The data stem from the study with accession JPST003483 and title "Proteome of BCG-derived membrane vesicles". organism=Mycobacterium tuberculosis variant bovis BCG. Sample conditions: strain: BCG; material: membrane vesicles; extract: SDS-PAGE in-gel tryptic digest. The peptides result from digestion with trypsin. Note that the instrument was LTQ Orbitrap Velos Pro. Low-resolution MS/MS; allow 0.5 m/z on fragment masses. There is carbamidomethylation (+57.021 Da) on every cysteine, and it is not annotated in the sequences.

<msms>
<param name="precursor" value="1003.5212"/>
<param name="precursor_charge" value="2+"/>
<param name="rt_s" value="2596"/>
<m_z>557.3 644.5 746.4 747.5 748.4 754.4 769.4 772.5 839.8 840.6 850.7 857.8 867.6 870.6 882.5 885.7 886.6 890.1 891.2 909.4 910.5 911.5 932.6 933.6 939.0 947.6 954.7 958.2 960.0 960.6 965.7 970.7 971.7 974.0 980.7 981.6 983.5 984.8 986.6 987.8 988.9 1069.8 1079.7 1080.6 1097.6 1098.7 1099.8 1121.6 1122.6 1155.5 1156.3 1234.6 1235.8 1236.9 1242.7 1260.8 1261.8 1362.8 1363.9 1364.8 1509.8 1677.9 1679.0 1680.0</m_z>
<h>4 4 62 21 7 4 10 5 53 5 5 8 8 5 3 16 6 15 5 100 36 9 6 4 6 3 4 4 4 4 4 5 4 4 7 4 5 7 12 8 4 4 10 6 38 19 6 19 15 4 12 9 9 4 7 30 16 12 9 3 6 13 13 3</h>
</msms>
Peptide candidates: {"GGITPAFQLLVYPMLDDR": 0.90}
Mods: none
Monoisotopic mass: 2005.0343 Da
Mass error: -3.2 ppm
Cleavages seen: 8 of 17
Measured neutral mass: 2005.028 Da
Ions assigned:
| m/z | ion |
|---|---|
| 644.5 | b7 |
| 746.4 | y6 |
| 747.5 | y6 M+1 |
| 754.4 | b8-18 |
| 772.5 | b8 |
| 839.8 | y14^2 |
| 867.6 | b9-18 |
| 885.7 | b9 |
| 886.6 | b9 M+1 |
| 890.1 | y15^2 |
| 909.4 | y7 |
| 910.5 | y7 M+1 |
| 970.7 | a10 |
| 980.7 | b10-18 |
| 1079.7 | b11-18 |
| 1097.6 | b11 |
| 1098.7 | b11 M+1 |
| 1121.6 | y9 |
| 1122.6 | y9 M+1 |
| 1234.6 | y10 |
| 1242.7 | b12-18 |
| 1260.8 | b12 |
| 1261.8 | b12 M+1 |
| 1362.8 | y11 |
| 1363.9 | y11 M+1 |
| 1509.8 | y12 |
| 1677.9 | y14 |
| 1679.0 | y14 M+1 |